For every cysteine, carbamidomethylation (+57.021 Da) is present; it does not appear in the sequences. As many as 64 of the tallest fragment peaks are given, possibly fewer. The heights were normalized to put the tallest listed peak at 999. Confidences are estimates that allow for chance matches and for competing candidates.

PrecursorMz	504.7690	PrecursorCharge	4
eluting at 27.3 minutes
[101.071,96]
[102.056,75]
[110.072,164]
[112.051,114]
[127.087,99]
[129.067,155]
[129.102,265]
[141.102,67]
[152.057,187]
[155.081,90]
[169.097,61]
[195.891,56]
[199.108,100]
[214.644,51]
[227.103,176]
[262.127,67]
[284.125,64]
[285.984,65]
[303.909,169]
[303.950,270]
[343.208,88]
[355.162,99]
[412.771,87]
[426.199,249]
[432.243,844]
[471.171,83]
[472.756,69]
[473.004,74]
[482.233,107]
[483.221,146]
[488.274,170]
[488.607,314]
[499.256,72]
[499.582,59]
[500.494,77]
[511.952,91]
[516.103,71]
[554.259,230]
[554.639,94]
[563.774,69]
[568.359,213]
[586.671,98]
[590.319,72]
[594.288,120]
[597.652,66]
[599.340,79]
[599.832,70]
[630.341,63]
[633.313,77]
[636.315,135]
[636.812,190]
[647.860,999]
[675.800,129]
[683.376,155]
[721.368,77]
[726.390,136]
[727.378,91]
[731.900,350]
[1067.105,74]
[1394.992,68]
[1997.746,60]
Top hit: AGPEGAAPAPEEDKKPKPAR
Confidence: near certain
Precursor error: +1.6 ppm; Share of listed intensity explained: 58%; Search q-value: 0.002; Specificity: one end was not made by the enzyme; Order not shown by the fragments: A1-G2, G5-A6, E11-K15, P16-K17, P18-R20
Labelled peaks: 101.071 = a2 | 102.056 = imm E | 127.087 = internal-GP-CO | 129.067 = b2 | 141.102 = internal-AP-CO | 155.081 = internal-GP | 169.097 = internal-AP | 199.108 = internal-PE-CO | 227.103 = internal-PE | 284.125 = internal-GPE | 343.208 = y3 | 355.162 = b4 | 426.199 = internal-PEGAA | 432.243 = y11+++ | 471.171 = internal-PEED | 472.756 = y18++++ | 473.004 = y18++++ 13C | 483.221 = b6 | 488.274 = y13+++ | 511.952 = y14+++ | 554.259 = b7 | 554.639 = y16+++ | 568.359 = y5 | 597.652 = y17+++ | 599.340 = y10++ | 647.860 = y11++ | 683.376 = y12++ | 731.900 = y13++

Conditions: The sample was prepared from Mus musculus. The sample: genotype: wild type; health: healthy. Protein digestion was performed with trypsin. Which instrument and fragmentation? Q Exactive HF-X and HCD.